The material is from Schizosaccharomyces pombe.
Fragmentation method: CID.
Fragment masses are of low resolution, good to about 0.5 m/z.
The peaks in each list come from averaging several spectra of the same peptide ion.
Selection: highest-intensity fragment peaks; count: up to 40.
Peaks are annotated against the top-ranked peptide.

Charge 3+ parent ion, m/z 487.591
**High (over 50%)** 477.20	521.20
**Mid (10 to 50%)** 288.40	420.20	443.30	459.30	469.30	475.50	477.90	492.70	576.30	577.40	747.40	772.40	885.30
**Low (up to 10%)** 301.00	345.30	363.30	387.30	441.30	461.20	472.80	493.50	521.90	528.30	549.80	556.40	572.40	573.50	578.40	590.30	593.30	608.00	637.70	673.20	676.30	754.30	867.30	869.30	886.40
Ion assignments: y3 363.30 | y4 420.20 | y5 477.20 | y6 576.30 | b6 673.20 | b7 772.40 | b8 885.30 | b8++ 443.30 | b9++ 492.70 | b10++ 521.20 | b11++ 549.80 | b12++ 593.30 | y5-H2O 459.30 | b7-H2O 754.30 | b8 isotope 886.40
Interpretation: SEIDDIVLVGGSTR
How sure: good
Formula: C61H105N17O24
Intensity explained: 56%
Cleavages seen: 7 of 13
Protein match: Endoplasmic reticulum chaperone BiP (bip1, P36604)
Protein positions: 359-372
Residues whose order the peaks leave open: S1-I6, T13-R14